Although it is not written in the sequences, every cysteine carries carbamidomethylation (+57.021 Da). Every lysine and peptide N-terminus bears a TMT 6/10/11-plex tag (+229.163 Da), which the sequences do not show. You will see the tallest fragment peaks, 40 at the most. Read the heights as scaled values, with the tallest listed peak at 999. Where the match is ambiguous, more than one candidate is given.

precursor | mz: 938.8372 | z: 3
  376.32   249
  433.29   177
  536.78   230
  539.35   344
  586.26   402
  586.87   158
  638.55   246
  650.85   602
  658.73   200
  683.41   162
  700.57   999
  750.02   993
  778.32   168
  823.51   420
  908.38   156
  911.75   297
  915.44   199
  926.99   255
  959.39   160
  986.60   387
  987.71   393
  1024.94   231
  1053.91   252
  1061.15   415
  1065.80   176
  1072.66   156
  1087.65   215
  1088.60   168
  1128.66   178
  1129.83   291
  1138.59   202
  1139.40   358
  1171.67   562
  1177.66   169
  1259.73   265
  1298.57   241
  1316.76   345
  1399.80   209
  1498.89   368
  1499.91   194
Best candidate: DPAGIFELVEVVGN[+0.9840]GTYGQVYK
How sure: 0.95
Mods: deamidation on N14
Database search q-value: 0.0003
Matched peaks:
376.32,y1
539.35,y2
638.55,y3
823.51,y5
986.60,y6
1087.65,y7
1259.73,y9
1316.76,y10
683.41,b5
1072.66,b8
1171.67,b9
650.85,b10^2
1399.80,b11
700.57,b11^2
1498.89,b12
750.02,b12^2
778.32,b13^2
915.44,b16^2
1024.94,b18^2
1138.59,b20^2
987.71,b17-H2O^2
1129.83,b20-H2O^2
1088.60,y7+i
1499.91,b12+i

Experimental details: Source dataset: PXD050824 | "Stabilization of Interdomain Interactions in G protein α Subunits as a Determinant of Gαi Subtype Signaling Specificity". Species: Homo sapiens. Proteins were cut into peptides with trypsin. Data were collected with CID fragmentation on Orbitrap Fusion. MS2 resolution: low (0.5 m/z tolerance).